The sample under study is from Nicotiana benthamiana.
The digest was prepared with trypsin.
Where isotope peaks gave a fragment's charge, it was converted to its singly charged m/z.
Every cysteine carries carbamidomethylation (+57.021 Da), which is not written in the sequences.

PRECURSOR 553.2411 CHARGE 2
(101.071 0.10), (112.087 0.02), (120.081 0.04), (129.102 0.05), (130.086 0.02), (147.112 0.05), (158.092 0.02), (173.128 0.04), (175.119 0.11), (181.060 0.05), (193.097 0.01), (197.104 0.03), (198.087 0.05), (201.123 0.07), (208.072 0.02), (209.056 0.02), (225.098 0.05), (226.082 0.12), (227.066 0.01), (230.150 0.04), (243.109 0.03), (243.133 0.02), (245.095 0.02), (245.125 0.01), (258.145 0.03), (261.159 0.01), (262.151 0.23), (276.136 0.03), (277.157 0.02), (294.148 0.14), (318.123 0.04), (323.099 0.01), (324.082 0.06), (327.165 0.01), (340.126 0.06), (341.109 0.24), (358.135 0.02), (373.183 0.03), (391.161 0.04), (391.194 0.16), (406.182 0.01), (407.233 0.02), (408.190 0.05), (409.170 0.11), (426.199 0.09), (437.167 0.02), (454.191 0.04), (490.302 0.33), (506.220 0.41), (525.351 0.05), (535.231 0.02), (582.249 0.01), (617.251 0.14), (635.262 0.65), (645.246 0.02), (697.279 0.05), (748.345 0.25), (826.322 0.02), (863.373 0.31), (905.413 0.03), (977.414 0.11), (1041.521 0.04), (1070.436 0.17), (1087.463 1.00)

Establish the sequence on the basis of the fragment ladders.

Precursor m/z 553.2411, charge 2+, neutral mass 1104.468 Da.

Reading the y ions from the C-terminus, with water plus a proton (19.018) as the start:
y1 175.119: +156.101 = R
y2 262.151: +87.032 = S
y3 391.194: +129.043 = E
y4 506.220: +115.026 = perhaps D
y5 635.262: +129.042 = E
y6 748.345: +113.083 = L/I
y7 863.373: +115.028 = D
y8 977.414: +114.041 = N
From: last y ion; to: whole peptide (MH+); difference: 128.06 = Q

For the b series, read from the N-terminus and start from a proton (1.007):
b2 243.109: +242.102 = tentatively N + Q, order unknown
b3 358.135: +115.026 = D

So far the sequence reads QNDLE{115.026}ESR, with masses in place of the unread parts. L is written for L/I.

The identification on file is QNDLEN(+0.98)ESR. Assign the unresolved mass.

- N(+0.98): calculated 115.027, observed 115.026
Total: 1104.468 Da calculated, 1104.468 Da from the precursor.

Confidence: 0.99
Annotated peaks:
m/z 175.119: y1
m/z 262.151: y2
m/z 391.194: y3
m/z 506.220: y4
m/z 635.262: y5
m/z 748.345: y6
m/z 863.373: y7
m/z 977.414: y8
m/z 243.109: b2
m/z 358.135: b3
m/z 158.092: y1-NH3
m/z 245.125: y2-NH3
m/z 373.183: y3-H2O
m/z 617.251: y5-H2O
m/z 225.098: b2-H2O
m/z 226.082: b2-NH3
m/z 340.126: b3-H2O
m/z 341.109: b3-NH3
m/z 454.191: b4-NH3
m/z 582.249: b5-H2O
m/z 697.279: b6-H2O
m/z 826.322: b7-H2O
m/z 101.071: a1
m/z 243.133: internal-LE
m/z 112.087: imm. R-NH3